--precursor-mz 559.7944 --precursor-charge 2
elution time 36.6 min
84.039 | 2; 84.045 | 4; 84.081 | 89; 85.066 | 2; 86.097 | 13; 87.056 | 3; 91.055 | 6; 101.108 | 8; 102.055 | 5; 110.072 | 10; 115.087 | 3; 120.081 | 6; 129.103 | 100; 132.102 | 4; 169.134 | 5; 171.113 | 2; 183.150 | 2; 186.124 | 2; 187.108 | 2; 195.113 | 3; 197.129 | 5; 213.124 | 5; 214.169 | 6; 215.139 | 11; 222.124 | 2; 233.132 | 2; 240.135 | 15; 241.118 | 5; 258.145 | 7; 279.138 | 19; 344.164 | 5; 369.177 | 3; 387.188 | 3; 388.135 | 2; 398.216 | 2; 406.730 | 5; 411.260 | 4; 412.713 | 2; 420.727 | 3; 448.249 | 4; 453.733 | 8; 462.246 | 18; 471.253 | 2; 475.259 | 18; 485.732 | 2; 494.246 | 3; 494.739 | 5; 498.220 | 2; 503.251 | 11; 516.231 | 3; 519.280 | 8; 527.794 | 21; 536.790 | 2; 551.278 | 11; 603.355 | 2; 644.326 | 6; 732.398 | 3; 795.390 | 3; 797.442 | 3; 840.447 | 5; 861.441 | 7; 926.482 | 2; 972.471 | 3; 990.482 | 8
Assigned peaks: 84.045 Imm-E-H2O; 84.081 Imm-K-NH3; 86.097 Imm-L/I; 101.108 a_1; 102.055 Imm-E; 132.102 y_1; 215.139 y_2-CH4SO; 240.135 b_2-H2O; 241.118 b_2-NH3; 258.145 b_2; 279.138 y_2; 344.164 int PVM[Oxidation]; 369.177 b_3-H2O; 387.188 b_3; 388.135 int EEE; 411.260 y_4-CH4SO; 420.727 b_7++; 475.259 y_4; 485.732 b_8-NH3++; 494.246 b_8++; 498.220 b_4-H2O; 516.231 b_4; 527.794 precursor-CH4SO++; 551.278 precursor-NH3++; 603.355 y_5; 644.326 b_5; 732.398 y_6; 797.442 y_7-CH4SO; 840.447 b_7; 861.441 y_7; 926.482 y_8-CH4SO; 972.471 y_8-H2O; 990.482 y_8
Candidate peptides:
  KEEEKPVM[Oxidation]L (prob. 0.99)
Modified residues: oxidation on M8 | Molecular formula: C48H83N11O17S | Monoisotopic mass: 1117.5689 Da | Error: +4.8 ppm | Share of listed intensity explained: 55% | Backbone bonds with an ion: 7 of 8 | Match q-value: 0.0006 | From protein: Inositol 1,4,5-trisphosphate-gated calcium channel ITPR1 (ITPR1, Q14643) | Protein positions: 408-416 | Taxon: Homo sapiens | Precursor neutral mass: 1117.574 Da | Order not shown by the fragments: P6-V7

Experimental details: Sample: Homo sapiens. Conditions of this sample: strain: HAP1; material: cultured cells; extract: HLA class I immunopeptides (W6/32 immunoprecipitation). Protease treatment was omitted before the peptides were measured. Acquired on Q Exactive HF with HCD.